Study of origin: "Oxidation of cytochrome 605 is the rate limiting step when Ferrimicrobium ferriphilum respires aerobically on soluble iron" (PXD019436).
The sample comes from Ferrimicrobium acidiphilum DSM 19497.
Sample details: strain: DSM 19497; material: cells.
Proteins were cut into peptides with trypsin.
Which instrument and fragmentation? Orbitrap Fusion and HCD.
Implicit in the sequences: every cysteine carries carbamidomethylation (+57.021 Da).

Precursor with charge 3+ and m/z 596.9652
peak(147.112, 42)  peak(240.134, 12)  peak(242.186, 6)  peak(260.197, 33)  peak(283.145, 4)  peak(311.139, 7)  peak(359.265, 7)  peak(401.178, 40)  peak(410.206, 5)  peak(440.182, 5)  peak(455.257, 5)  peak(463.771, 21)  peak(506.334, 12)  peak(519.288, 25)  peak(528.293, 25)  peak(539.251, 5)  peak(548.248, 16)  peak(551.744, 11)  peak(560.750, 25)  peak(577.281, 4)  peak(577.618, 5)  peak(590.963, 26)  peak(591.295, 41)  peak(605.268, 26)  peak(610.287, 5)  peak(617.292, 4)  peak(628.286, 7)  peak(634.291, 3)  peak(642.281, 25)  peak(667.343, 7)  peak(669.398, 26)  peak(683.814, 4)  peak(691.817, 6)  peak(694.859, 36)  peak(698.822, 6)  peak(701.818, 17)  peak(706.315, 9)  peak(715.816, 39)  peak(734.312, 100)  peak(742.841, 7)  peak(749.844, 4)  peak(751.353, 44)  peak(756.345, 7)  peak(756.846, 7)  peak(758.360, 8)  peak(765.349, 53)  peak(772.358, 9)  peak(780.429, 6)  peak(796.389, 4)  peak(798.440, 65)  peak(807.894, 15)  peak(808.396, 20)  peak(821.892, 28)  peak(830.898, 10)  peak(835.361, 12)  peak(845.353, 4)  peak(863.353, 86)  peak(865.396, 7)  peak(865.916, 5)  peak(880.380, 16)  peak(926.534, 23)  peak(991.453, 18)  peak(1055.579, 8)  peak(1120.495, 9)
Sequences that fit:
#1 REDFGEEKEYFVLK: confident
Modified residues: none
Elemental formula: C82H121N19O26
Precursor mass error: +0.4 ppm
Matched intensity: 83%
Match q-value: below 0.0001
Organism: Ferrimicrobium acidiphilum
Neutral mass: 1787.874 Da
Residues whose order the peaks leave open: R1-D3
Peak labels:
peak(147.112, 42)(y1)  peak(240.134, 12)(unknown)  peak(242.186, 6)(y2-H2O)  peak(260.197, 33)(y2)  peak(283.145, 4)(int(YF-CO))  peak(311.139, 7)(int(YF))  peak(359.265, 7)(y3)  peak(401.178, 40)(b3)  peak(410.206, 5)(int(YFV))  peak(440.182, 5)(int(EYF))  peak(455.257, 5)(y7-NH3²⁺)  peak(463.771, 21)(y7²⁺)  peak(506.334, 12)(y4)  peak(519.288, 25)(y8-H2O²⁺)  peak(528.293, 25)(y8²⁺)  peak(539.251, 5)(int(EYFV))  peak(548.248, 16)(b4)  peak(551.744, 11)(b9-H2O²⁺)  peak(560.750, 25)(b9²⁺)  peak(577.281, 4)(unknown)  peak(577.618, 5)(unknown)  peak(590.963, 26)(prec-H2O³⁺)  peak(591.295, 41)(prec-NH3³⁺)  peak(605.268, 26)(b5)  peak(610.287, 5)(unknown)  peak(617.292, 4)(unknown)  peak(628.286, 7)(unknown)  peak(634.291, 3)(unknown)  peak(642.281, 25)(b10²⁺)  peak(667.343, 7)(unknown)  peak(669.398, 26)(y5)  peak(683.814, 4)(unknown)  peak(691.817, 6)(unknown)  peak(694.859, 36)(y11²⁺)  peak(698.822, 6)(unknown)  peak(701.818, 17)(unknown)  peak(706.315, 9)(a6)  peak(715.816, 39)(b11²⁺)  peak(734.312, 100)(b6)  peak(742.841, 7)(unknown)  peak(749.844, 4)(unknown)  peak(751.353, 44)(unknown)  peak(756.345, 7)(b12-H2O²⁺)  peak(756.846, 7)(b12-H2O²⁺ M+1)  peak(758.360, 8)(unknown)  peak(765.349, 53)(b12²⁺)  peak(772.358, 9)(unknown)  peak(780.429, 6)(y6-H2O)  peak(796.389, 4)(unknown)  peak(798.440, 65)(y6)  peak(807.894, 15)(y13-H2O²⁺)  peak(808.396, 20)(y13-H2O²⁺ M+1)  peak(821.892, 28)(b13²⁺)  peak(830.898, 10)(unknown)  peak(835.361, 12)(a7)  peak(845.353, 4)(unknown)  peak(863.353, 86)(b7)  peak(865.396, 7)(unknown)  peak(865.916, 5)(unknown)  peak(880.380, 16)(unknown)  peak(926.534, 23)(y7)  peak(991.453, 18)(b8)  peak(1055.579, 8)(y8)  peak(1120.495, 9)(b9)